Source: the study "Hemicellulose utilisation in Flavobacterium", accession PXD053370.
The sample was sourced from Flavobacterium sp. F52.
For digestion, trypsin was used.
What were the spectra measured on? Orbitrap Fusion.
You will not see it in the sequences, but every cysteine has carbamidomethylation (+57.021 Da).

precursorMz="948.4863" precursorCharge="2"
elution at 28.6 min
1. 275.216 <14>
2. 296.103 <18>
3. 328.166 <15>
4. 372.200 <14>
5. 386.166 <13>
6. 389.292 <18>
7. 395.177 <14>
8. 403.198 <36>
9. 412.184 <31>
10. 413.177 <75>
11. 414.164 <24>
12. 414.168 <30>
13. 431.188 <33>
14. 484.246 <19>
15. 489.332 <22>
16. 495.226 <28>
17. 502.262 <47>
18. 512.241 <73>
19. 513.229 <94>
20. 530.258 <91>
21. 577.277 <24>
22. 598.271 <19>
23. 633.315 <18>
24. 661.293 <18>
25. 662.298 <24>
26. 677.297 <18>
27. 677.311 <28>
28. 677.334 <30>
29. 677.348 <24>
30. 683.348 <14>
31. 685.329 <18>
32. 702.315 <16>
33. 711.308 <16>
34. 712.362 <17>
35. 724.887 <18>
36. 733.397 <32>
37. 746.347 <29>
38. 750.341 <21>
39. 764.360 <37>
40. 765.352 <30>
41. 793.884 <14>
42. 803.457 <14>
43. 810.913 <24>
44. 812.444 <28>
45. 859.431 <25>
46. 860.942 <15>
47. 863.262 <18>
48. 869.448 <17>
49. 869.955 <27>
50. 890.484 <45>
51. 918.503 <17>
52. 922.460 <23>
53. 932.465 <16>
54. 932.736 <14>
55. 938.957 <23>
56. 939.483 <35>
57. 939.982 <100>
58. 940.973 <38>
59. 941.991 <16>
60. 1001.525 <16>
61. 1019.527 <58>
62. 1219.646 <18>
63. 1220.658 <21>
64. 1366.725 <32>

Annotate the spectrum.
489.332 [y4] | 803.457 [y7 +NAE] | 890.484 [y8 +S] | 1019.527 [y9 +E] | 1219.646 [y11 +SL] | 1366.725 [y12 +F] | 733.397 [y13 2+ +V] | 812.444 [y15 2+ +SA] | 869.448 [y16 2+ +N] | 431.188 [b5] | 530.258 [b6 +V] | 677.334 [b7 +F] | 764.360 [b8 +S] | 1001.525 [y9-H2O] | 724.887 [y13-NH3 2+] | 860.942 [y16-NH3 2+] | 413.177 [b5-H2O] | 414.164 [b5-NH3] | 512.241 [b6-H2O] | 513.229 [b6-NH3] | 746.347 [b8-H2O] | 859.431 [b9-H2O] | 502.262 [a6] | 939.483 [precursor-H2O 2+] | 939.982 [precursor-NH3 2+] | 869.955 [y16 2+ isotope] | 1220.658 [y11 isotope]

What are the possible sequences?
TGNSAVFSLESNAETLKK
Conf.: 99%
Alternatives: none found

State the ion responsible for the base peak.
m/z 939.982 is assigned as precursor-NH3 2+, that is, the whole peptide after loss of ammonia.

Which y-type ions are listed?
y4, y7, y8, y9, y11, y12, y13, y15 and y16.